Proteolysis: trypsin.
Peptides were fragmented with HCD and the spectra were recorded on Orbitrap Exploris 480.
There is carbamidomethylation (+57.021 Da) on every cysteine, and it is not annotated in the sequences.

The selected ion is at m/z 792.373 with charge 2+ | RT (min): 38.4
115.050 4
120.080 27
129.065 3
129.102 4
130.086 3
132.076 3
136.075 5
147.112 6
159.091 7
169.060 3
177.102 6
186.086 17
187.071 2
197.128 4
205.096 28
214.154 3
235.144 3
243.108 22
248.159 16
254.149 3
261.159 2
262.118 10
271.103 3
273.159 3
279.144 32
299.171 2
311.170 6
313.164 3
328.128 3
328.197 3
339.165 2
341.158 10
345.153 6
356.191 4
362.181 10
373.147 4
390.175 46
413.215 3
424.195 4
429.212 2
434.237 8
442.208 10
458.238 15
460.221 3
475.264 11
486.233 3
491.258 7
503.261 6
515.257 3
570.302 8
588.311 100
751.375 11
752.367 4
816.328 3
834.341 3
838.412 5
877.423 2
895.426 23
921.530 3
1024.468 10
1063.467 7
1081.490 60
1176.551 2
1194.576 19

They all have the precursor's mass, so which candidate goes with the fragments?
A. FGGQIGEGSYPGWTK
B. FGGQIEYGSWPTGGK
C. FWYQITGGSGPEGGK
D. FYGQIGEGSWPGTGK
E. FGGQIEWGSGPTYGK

A
Matched b and y ions by option: 15 for A, 8 for B, 3 for C, 1 for D and 7 for E.

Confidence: 0.99
What each peak is: 588.311 y5, 1081.490 y10, 390.175 b4, 205.096 b2, 120.080 imm. F, 895.426 y8, 243.108 internal GGQ, 1194.576 y11, 186.086 internal GQ, 248.159 y2, 475.264 a5, 751.375 y6, 341.158 internal PGW, 362.181 a4, 262.118 b3, 1024.468 y9, 442.208 internal PGWT, 434.237 y3, 570.302 y5-18, 491.258 y4, 159.091 imm. W, 345.153 internal GWT, 503.261 b5, 147.112 y1, 177.102 a2, 838.412 y7, 136.075 imm. Y, 129.102 y1-18, 356.191 internal GGQI, 373.147 b4-17, 115.050 internal GG, 169.060 internal GE-18, 486.233 b5-17, 130.086 y1-17, 299.171 internal GQI, 877.423 y8-18, 187.071 internal GE